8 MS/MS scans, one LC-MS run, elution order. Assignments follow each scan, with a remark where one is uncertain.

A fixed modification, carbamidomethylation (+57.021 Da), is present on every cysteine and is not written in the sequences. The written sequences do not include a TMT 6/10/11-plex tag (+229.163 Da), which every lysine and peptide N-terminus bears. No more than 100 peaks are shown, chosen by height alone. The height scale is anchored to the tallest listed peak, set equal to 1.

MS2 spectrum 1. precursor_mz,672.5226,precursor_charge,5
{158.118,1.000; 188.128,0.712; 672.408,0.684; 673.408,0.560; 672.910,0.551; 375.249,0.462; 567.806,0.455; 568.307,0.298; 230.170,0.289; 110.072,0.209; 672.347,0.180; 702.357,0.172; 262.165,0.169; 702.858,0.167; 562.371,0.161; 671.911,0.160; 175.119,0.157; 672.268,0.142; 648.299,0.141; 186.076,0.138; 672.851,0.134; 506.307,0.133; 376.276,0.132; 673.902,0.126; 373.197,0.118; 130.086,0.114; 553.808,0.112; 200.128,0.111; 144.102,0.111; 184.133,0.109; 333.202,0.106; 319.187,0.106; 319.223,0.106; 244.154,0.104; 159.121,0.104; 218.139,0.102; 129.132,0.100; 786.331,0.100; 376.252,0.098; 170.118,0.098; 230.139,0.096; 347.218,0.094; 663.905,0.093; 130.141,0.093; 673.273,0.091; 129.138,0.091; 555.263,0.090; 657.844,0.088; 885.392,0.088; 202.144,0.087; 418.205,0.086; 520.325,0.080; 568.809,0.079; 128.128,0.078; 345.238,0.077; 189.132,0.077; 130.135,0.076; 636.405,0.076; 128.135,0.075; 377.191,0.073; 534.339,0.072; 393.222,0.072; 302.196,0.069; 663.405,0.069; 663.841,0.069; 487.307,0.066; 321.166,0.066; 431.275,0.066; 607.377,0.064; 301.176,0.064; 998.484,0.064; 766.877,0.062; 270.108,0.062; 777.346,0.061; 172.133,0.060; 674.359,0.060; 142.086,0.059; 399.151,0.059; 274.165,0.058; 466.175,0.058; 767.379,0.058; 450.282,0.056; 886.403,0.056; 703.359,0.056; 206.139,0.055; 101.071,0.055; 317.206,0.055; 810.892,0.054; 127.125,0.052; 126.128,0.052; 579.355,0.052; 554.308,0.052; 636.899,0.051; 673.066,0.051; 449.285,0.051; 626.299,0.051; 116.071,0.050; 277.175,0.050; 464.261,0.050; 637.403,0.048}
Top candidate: SSEDEKPGDESSQQTGHTIVCAHQDR with an M+2 precursor
Reliability: very high, 98%
Fragment ions:
* 101.071 = imm Q
* 110.072 = imm H
* 126.128 = reporter
* 127.125 = reporter
* 128.128 = reporter
* 128.135 = reporter
* 129.132 = reporter
* 129.138 = reporter
* 130.135 = reporter
* 130.141 = reporter
* 175.119 = y1
* 230.170 = intact tag
* 270.108 = internal-PGD
* 317.206 = b1
* 399.151 = internal-PGDE
* 418.205 = y3
* 555.263 = y4
* 567.806 = b6(2+)
* 568.307 = b6(2+) isotope
* 568.809 = b6(2+) 2nd isotope
* 626.299 = y5
* 648.299 = b4
* 702.357 = b9(2+)
* 702.858 = b9(2+) isotope
* 703.359 = b9(2+) 2nd isotope
* 766.877 = b10(2+)
* 767.379 = b10(2+) isotope
* 777.346 = b5
* 786.331 = y6
* 885.392 = y7
* 886.403 = y7 isotope
* 998.484 = y8

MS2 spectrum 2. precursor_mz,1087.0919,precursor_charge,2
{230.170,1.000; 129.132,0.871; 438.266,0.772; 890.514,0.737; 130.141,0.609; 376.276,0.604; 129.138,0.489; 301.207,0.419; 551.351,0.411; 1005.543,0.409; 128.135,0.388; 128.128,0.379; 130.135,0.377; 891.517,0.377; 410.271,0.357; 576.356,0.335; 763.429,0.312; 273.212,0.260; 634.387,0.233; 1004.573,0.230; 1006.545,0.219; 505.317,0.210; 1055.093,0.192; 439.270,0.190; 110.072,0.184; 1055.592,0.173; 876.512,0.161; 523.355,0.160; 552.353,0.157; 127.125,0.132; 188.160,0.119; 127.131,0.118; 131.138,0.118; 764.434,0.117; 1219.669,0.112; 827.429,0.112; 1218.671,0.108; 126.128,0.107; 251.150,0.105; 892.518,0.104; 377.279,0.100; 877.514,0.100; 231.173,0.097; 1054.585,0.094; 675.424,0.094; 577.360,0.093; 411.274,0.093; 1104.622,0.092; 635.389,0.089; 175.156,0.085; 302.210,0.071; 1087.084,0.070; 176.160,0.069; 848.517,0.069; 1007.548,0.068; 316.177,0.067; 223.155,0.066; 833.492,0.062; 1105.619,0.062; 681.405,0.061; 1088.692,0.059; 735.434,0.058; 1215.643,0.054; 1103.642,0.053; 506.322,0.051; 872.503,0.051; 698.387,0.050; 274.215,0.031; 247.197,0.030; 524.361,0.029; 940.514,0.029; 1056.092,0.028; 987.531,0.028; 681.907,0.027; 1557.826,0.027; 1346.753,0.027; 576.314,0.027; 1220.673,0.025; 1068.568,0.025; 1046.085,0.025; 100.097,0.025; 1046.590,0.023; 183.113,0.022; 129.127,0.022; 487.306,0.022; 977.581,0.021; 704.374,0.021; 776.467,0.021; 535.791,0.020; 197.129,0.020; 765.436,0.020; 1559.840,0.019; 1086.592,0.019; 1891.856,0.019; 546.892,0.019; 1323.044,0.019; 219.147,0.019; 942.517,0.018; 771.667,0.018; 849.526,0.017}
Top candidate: AHLM(ox)EIQVN(deam)GGTVAEK with an M+1 precursor
Reliability: high, 90%
Fragment ions:
* 110.072 = imm H
* 126.128 = reporter
* 127.125 = reporter
* 127.131 = reporter
* 128.128 = reporter
* 128.135 = reporter
* 129.127 = reporter
* 129.132 = reporter
* 129.138 = reporter
* 130.135 = reporter
* 130.141 = reporter
* 131.138 = reporter
* 223.155 = internal-HL-CO
* 230.170 = intact tag
* 231.173 = intact tag isotope
* 251.150 = internal-HL
* 273.212 = a1
* 274.215 = a1 isotope
* 301.207 = b1
* 302.210 = b1 isotope
* 376.276 = y1
* 377.279 = y1 isotope
* 410.271 = a2
* 411.274 = a2 isotope
* 438.266 = b2
* 439.270 = b2 isotope
* 487.306 = y2-H2O
* 505.317 = y2
* 506.322 = y2 isotope
* 523.355 = a3
* 524.361 = a3 isotope
* 551.351 = b3
* 552.353 = b3 isotope
* 576.356 = y3
* 577.360 = y3 isotope
* 634.387 = b4-CH4SO
* 635.389 = b4-CH4SO isotope
* 675.424 = y4
* 698.387 = b4
* 763.429 = b5-CH4SO
* 764.434 = b5-CH4SO isotope
* 765.436 = b5-CH4SO 2nd isotope
* 776.467 = y5
* 827.429 = b5
* 833.492 = y6
* 872.503 = y7-H2O
* 876.512 = b6-CH4SO
* 877.514 = b6-CH4SO isotope
* 890.514 = y7
* 891.517 = y7 isotope
* 892.518 = y7 2nd isotope
* 940.514 = b6
* 987.531 = y8-H2O
* 1004.573 = b7-CH4SO
* 1005.543 = y8
* 1006.545 = y8 isotope
* 1007.548 = y8 2nd isotope
* 1054.585 = precursor-CH4SO(2+)
* 1055.093 = precursor-CH4SO(2+) isotope
* 1055.592 = precursor-CH4SO(2+) 2nd isotope
* 1056.092 = precursor-CH4SO(2+) 3rd isotope
* 1068.568 = b7
* 1086.592 = precursor(2+)
* 1087.084 = precursor(2+) isotope
* 1103.642 = b8-CH4SO
* 1215.643 = y10-NH3
* 1218.671 = b9-CH4SO
* 1219.669 = b9-CH4SO isotope
* 1220.673 = b9-CH4SO 2nd isotope
* 1557.826 = y13-CH4SO

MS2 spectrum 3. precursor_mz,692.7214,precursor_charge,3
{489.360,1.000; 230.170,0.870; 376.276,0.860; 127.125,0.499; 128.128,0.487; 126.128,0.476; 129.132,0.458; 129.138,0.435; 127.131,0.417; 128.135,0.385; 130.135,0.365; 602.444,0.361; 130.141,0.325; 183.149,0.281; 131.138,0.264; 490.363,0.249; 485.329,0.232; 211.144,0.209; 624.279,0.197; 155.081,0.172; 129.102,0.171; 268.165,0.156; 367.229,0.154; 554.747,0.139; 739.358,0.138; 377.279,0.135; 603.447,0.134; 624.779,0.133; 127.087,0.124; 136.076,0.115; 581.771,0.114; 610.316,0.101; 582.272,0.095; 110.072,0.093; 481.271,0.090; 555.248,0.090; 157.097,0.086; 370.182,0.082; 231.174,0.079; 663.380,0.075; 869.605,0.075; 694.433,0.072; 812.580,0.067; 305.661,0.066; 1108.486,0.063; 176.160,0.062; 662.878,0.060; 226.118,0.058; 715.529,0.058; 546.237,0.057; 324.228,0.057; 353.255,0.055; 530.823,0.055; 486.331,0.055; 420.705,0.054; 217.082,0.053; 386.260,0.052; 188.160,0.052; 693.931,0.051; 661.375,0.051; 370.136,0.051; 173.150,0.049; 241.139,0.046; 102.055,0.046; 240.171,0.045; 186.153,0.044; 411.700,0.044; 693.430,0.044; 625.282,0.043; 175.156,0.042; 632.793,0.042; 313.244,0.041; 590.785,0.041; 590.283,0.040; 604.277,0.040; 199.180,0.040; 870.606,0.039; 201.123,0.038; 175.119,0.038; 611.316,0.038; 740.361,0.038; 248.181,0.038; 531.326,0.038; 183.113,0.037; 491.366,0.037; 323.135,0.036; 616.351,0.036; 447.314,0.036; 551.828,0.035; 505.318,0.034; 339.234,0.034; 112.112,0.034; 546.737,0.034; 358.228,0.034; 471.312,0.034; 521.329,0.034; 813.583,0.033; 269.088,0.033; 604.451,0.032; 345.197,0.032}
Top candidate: HNEETGD(-h2o)NVGPLIIK
Reliability: moderate, 70%
Also possible: HNEET(-h2o)GDNVGPLIIK [very low, 15%]
Fragment ions, assuming the first:
* 102.055 = imm E
* 110.072 = imm H
* 126.128 = reporter
* 127.087 = internal-GP-CO
* 127.125 = reporter
* 127.131 = reporter
* 128.128 = reporter
* 128.135 = reporter
* 129.102 = internal-VG-CO
* 129.132 = reporter
* 129.138 = reporter
* 130.135 = reporter
* 130.141 = reporter
* 131.138 = reporter
* 155.081 = internal-GP
* 157.097 = internal-VG
* 183.149 = internal-PL-CO
* 211.144 = internal-PL
* 230.170 = intact tag
* 231.174 = intact tag isotope
* 241.139 = b2(2+)
* 268.165 = internal-GPL
* 269.088 = internal-GD(-h2o)N
* 305.661 = b3(2+)
* 324.228 = internal-PLI
* 339.234 = a1
* 367.229 = b1
* 370.136 = internal-TGD(-h2o)N
* 370.182 = b4(2+)
* 376.276 = y1
* 377.279 = y1 isotope
* 411.700 = b5-H2O(2+)
* 420.705 = b5(2+)
* 481.271 = b2
* 489.360 = y2
* 490.363 = y2 isotope
* 491.366 = y2 2nd isotope
* 546.237 = b8-NH3(2+)
* 546.737 = b8-NH3(2+) isotope
* 554.747 = b8(2+)
* 555.248 = b8(2+) isotope
* 602.444 = y3
* 603.447 = y3 isotope
* 604.277 = b9(2+)
* 604.451 = y3 2nd isotope
* 610.316 = b3
* 611.316 = b3 isotope
* 624.279 = b10-NH3(2+)
* 624.779 = b10-NH3(2+) isotope
* 625.282 = b10-NH3(2+) 2nd isotope
* 632.793 = b10(2+)
* 715.529 = y4
* 739.358 = b4
* 740.361 = b4 isotope
* 812.580 = y5
* 813.583 = y5 isotope
* 869.605 = y6
* 870.606 = y6 isotope
* 1108.486 = b8

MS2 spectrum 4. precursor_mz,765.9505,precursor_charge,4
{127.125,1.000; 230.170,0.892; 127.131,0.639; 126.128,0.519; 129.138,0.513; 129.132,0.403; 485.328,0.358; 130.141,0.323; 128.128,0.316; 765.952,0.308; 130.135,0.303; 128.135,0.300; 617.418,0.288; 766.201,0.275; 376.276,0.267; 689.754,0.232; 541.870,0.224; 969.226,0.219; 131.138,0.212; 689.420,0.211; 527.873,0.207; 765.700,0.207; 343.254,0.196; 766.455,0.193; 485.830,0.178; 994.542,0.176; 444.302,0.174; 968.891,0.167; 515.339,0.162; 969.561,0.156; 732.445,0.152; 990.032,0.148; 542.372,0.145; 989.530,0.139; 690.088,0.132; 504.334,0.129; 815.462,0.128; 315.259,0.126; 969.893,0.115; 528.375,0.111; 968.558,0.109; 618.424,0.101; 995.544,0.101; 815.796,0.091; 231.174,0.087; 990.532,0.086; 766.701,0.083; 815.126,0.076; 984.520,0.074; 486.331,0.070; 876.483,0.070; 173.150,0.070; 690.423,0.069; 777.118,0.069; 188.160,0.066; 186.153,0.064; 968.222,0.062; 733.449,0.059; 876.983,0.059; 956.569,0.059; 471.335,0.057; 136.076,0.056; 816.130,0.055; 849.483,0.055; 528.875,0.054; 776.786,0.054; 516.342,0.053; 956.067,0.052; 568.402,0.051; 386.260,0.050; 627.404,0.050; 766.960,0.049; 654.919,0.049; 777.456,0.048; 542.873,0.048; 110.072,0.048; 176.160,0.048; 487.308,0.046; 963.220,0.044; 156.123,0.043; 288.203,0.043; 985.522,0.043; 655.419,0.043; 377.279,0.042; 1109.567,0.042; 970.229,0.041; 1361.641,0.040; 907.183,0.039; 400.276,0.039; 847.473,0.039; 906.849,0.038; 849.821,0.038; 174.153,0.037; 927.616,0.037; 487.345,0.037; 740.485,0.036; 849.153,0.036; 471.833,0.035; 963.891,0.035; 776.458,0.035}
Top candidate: LTAPKIPEGEKVDFDDIQK with an M+1 precursor
Reliability: very high, 99%
Fragment ions:
* 126.128 = reporter
* 127.125 = reporter
* 127.131 = reporter
* 128.128 = reporter
* 128.135 = reporter
* 129.132 = reporter
* 129.138 = reporter
* 130.135 = reporter
* 130.141 = reporter
* 131.138 = reporter
* 230.170 = intact tag
* 231.174 = intact tag isotope
* 315.259 = a1
* 343.254 = b1
* 376.276 = y1
* 377.279 = y1 isotope
* 444.302 = b2
* 485.328 = b5(2+)
* 485.830 = b5(2+) isotope
* 486.331 = b5(2+) 2nd isotope
* 487.308 = y2-NH3
* 487.345 = a3
* 504.334 = y2
* 515.339 = b3
* 516.342 = b3 isotope
* 541.870 = b6(2+)
* 542.372 = b6(2+) isotope
* 542.873 = b6(2+) 2nd isotope
* 568.402 = internal-PKI
* 617.418 = y3
* 618.424 = y3 isotope
* 627.404 = internal-TAPK
* 654.919 = b8(2+)
* 655.419 = b8(2+) isotope
* 689.420 = b13(3+)
* 689.754 = b13(3+) isotope
* 690.088 = b13(3+) 2nd isotope
* 690.423 = b13(3+) 3rd isotope
* 732.445 = y4
* 733.449 = y4 isotope
* 765.700 = precursor(4+)
* 765.952 = precursor(4+) isotope
* 766.201 = precursor(4+) 2nd isotope
* 766.455 = precursor(4+) 3rd isotope
* 776.786 = b15(3+)
* 777.118 = b15(3+) isotope
* 777.456 = b15(3+) 2nd isotope
* 815.126 = b16(3+)
* 815.462 = b16(3+) isotope
* 815.796 = b16(3+) 2nd isotope
* 816.130 = b16(3+) 3rd isotope
* 847.473 = y5
* 849.153 = y16(3+)
* 849.483 = y16(3+) isotope
* 849.821 = y16(3+) 2nd isotope
* 876.483 = y11(2+)
* 876.983 = y11(2+) isotope
* 989.530 = y13(2+)
* 990.032 = y13(2+) isotope
* 990.532 = y13(2+) 2nd isotope
* 994.542 = y6
* 995.544 = y6 isotope
* 1109.567 = y7

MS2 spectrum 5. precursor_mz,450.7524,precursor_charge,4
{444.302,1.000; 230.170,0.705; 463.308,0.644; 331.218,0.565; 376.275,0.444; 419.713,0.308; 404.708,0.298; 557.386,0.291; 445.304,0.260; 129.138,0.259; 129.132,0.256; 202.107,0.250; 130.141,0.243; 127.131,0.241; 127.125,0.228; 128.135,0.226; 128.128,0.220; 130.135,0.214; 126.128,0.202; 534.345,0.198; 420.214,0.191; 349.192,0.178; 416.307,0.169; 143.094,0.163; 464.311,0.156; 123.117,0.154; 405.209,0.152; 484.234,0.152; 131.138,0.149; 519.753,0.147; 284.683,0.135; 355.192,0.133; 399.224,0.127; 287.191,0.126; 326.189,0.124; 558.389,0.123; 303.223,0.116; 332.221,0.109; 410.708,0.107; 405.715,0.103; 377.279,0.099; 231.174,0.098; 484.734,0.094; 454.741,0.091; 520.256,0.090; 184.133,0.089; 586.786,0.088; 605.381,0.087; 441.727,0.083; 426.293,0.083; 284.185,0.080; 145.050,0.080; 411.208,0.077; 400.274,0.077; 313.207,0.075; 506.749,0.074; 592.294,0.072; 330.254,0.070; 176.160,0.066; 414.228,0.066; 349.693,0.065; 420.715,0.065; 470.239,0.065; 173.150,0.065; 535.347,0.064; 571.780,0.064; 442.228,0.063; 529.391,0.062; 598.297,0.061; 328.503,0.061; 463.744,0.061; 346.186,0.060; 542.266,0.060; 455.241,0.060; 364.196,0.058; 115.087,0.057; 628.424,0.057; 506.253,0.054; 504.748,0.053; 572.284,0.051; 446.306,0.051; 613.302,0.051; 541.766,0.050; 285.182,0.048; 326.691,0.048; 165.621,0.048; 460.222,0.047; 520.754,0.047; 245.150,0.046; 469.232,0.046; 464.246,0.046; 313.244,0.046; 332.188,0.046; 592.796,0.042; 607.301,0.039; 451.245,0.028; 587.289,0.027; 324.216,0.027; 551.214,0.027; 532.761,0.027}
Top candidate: TLLASEEAIAASK with a potassium ion in place of a proton (+37.956 Da); the site is not settled
Reliability: high, 90%
Fragment ions:
* 126.128 = reporter
* 127.125 = reporter
* 127.131 = reporter
* 128.128 = reporter
* 128.135 = reporter
* 129.132 = reporter
* 129.138 = reporter
* 130.135 = reporter
* 130.141 = reporter
* 131.138 = reporter
* 230.170 = intact tag
* 231.174 = intact tag isotope
* 303.223 = a1
* 331.218 = b1
* 332.221 = b1 isotope
* 376.275 = y1
* 377.279 = y1 isotope
* 416.307 = a2
* 426.293 = b2-H2O
* 444.302 = b2
* 445.304 = b2 isotope
* 446.306 = b2 2nd isotope
* 463.308 = y2
* 464.311 = y2 isotope
* 470.239 = y7-NH3(2+)
* 529.391 = a3
* 534.345 = y3
* 535.347 = y3 isotope
* 557.386 = b3
* 558.389 = b3 isotope
* 586.786 = y9(2+)
* 587.289 = y9(2+) isotope
* 605.381 = y4
* 613.302 = y10-H2O(2+)
* 628.424 = b4

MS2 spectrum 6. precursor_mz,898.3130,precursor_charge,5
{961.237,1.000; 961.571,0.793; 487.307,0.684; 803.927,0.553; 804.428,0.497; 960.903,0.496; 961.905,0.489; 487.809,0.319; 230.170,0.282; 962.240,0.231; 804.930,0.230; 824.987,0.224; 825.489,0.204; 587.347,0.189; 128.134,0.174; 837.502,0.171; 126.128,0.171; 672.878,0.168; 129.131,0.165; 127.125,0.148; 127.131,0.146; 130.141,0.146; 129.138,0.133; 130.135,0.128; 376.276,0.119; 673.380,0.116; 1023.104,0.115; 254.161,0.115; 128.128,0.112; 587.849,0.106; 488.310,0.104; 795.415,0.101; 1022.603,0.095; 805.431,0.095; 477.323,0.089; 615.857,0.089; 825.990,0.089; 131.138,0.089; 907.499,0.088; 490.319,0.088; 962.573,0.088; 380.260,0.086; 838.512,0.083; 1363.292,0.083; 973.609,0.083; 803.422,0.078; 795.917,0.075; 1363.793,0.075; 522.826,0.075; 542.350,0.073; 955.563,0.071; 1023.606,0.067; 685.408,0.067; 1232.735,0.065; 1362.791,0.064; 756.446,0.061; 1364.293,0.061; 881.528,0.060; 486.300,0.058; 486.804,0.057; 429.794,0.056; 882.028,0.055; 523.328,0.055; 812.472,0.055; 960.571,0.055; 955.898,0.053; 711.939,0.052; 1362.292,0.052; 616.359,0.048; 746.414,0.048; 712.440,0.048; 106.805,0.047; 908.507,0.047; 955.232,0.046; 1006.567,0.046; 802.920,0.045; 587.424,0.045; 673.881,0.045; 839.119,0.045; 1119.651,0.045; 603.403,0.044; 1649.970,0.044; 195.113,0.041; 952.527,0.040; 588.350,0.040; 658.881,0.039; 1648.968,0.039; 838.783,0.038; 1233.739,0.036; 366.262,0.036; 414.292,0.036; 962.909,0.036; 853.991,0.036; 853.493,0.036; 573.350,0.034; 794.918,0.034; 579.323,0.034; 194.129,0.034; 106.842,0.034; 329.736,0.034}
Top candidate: KATVDAEGNFDPRPVETLNVIIPEKLDSFINK with an M+1 precursor
Reliability: high, 90%
Also possible: KATVDAEGNFDPRPVETLN(deam)VIIPEKLDSFINK [very low, 5%]
Fragment ions, assuming the first:
* 126.128 = reporter
* 127.125 = reporter
* 127.131 = reporter
* 128.128 = reporter
* 128.134 = reporter
* 129.131 = reporter
* 129.138 = reporter
* 130.135 = reporter
* 130.141 = reporter
* 131.138 = reporter
* 230.170 = intact tag
* 254.161 = internal-PR
* 329.736 = b2(2+)
* 376.276 = y1
* 380.260 = b3(2+)
* 429.794 = b4(2+)
* 487.307 = b5(2+)
* 487.809 = b5(2+) isotope
* 488.310 = b5(2+) 2nd isotope
* 490.319 = y2
* 522.826 = b6(2+)
* 523.328 = b6(2+) isotope
* 579.323 = internal-PRPVE
* 587.347 = b7(2+)
* 587.424 = b1
* 587.849 = b7(2+) isotope
* 588.350 = b7(2+) 2nd isotope
* 603.403 = y3
* 615.857 = b8(2+)
* 616.359 = b8(2+) isotope
* 672.878 = b9(2+)
* 673.380 = b9(2+) isotope
* 673.881 = b9(2+) 2nd isotope
* 711.939 = y8(2+)
* 712.440 = y8(2+) isotope
* 746.414 = b10(2+)
* 794.918 = b11-H2O(2+)
* 795.415 = b11-NH3(2+)
* 795.917 = b11-NH3(2+) isotope
* 803.927 = b11(2+)
* 804.428 = b11(2+) isotope
* 804.930 = b11(2+) 2nd isotope
* 805.431 = b11(2+) 3rd isotope
* 812.472 = internal-PEKLD
* 824.987 = y10(2+)
* 825.489 = y10(2+) isotope
* 825.990 = y10(2+) 2nd isotope
* 837.502 = y5
* 838.512 = y5 isotope
* 881.528 = y11(2+)
* 882.028 = y11(2+) isotope
* 952.527 = y6
* 960.903 = y21(3+)
* 961.237 = y21(3+) isotope
* 961.571 = y21(3+) 2nd isotope
* 961.905 = y21(3+) 3rd isotope
* 973.609 = b5
* 1648.968 = y10
* 1649.970 = y10 isotope

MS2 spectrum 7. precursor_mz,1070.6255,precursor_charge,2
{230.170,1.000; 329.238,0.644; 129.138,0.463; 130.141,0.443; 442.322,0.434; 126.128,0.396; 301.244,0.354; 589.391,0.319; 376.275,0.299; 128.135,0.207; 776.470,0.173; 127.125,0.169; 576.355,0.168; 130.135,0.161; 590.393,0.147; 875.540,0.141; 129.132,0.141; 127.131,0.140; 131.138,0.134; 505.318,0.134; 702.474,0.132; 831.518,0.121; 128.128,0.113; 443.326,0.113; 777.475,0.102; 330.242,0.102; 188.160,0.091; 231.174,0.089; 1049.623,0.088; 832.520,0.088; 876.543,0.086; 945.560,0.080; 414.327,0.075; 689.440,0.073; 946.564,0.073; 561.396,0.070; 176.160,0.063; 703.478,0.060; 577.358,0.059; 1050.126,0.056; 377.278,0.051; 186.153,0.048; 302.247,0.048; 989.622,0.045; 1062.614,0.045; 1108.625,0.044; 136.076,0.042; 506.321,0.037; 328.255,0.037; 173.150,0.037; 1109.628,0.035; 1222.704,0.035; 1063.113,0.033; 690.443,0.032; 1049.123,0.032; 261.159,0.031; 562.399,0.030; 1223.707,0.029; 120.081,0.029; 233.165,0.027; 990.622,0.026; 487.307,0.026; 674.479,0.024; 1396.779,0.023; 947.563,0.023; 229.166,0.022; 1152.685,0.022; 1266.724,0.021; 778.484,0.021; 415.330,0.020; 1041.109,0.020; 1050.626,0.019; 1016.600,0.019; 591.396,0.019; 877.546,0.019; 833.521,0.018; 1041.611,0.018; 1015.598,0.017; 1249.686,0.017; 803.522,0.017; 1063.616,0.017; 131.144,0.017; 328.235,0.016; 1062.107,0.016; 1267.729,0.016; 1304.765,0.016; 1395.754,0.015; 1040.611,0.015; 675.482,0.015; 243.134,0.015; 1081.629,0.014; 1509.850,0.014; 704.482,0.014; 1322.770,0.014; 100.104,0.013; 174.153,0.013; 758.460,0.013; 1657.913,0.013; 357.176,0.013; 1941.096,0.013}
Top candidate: VIFLENYRVSLAEK with an M+1 precursor
Reliability: high, 90%
Fragment ions:
* 120.081 = imm F
* 126.128 = reporter
* 127.125 = reporter
* 127.131 = reporter
* 128.128 = reporter
* 128.135 = reporter
* 129.132 = reporter
* 129.138 = reporter
* 130.135 = reporter
* 130.141 = reporter
* 131.138 = reporter
* 131.144 = reporter
* 136.076 = imm Y
* 230.170 = intact tag
* 231.174 = intact tag isotope
* 233.165 = internal-IF-CO
* 243.134 = internal-LE
* 261.159 = internal-IF
* 301.244 = a1
* 302.247 = a1 isotope
* 329.238 = b1
* 330.242 = b1 isotope
* 357.176 = internal-LEN
* 376.275 = y1
* 377.278 = y1 isotope
* 414.327 = a2
* 415.330 = a2 isotope
* 442.322 = b2
* 443.326 = b2 isotope
* 487.307 = y2-H2O
* 505.318 = y2
* 506.321 = y2 isotope
* 561.396 = a3
* 562.399 = a3 isotope
* 576.355 = y3
* 577.358 = y3 isotope
* 589.391 = b3
* 590.393 = b3 isotope
* 591.396 = b3 2nd isotope
* 674.479 = a4
* 675.482 = a4 isotope
* 689.440 = y4
* 690.443 = y4 isotope
* 702.474 = b4
* 703.478 = b4 isotope
* 704.482 = b4 2nd isotope
* 758.460 = y5-H2O
* 776.470 = y5
* 777.475 = y5 isotope
* 778.484 = y5 2nd isotope
* 803.522 = a5
* 831.518 = b5
* 832.520 = b5 isotope
* 833.521 = b5 2nd isotope
* 875.540 = y6
* 876.543 = y6 isotope
* 877.546 = y6 2nd isotope
* 945.560 = b6
* 946.564 = b6 isotope
* 947.563 = b6 2nd isotope
* 1108.625 = b7
* 1109.628 = b7 isotope

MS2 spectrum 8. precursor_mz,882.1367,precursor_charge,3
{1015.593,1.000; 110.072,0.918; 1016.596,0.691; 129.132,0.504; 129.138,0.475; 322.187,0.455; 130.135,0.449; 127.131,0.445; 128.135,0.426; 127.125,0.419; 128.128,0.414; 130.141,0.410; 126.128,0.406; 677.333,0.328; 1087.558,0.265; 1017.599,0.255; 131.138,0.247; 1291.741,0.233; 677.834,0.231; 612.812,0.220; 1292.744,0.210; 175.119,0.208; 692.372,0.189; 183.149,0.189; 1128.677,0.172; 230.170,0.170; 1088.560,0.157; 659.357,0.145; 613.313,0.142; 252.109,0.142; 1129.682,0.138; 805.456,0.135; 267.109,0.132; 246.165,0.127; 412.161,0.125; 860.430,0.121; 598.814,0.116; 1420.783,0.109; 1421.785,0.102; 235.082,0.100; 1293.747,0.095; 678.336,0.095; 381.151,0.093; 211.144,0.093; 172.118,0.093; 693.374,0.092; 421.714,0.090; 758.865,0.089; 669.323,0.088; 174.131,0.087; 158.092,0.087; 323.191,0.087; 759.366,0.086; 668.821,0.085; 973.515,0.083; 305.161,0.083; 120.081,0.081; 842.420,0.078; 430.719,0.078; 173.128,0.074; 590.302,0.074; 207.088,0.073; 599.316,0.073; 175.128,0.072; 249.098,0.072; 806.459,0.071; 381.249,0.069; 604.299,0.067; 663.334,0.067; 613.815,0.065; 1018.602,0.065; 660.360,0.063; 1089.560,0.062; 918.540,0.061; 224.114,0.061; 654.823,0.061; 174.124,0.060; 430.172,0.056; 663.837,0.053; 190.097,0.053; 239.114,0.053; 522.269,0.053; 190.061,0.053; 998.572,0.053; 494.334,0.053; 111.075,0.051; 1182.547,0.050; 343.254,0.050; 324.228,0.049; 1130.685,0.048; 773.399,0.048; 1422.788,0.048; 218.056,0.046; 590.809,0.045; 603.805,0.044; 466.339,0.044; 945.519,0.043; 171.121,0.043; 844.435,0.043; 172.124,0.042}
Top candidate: none found

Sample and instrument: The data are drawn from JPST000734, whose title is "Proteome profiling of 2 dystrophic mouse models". This sample is of Mus musculus origin. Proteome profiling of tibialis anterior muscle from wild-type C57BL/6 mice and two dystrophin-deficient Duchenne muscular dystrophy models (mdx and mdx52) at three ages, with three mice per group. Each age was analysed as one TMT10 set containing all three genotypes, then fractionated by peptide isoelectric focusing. The sample: strain: C57BL/6 background; material: tibialis anterior muscle; health: mixed: healthy and Duchenne muscular dystrophy models; multiplexed genotypes: wild type, mdx, mdx52 (3 mice each); fraction: IEF fraction 55. Digestion protease: trypsin. Run on Q Exactive, fragmented with HCD.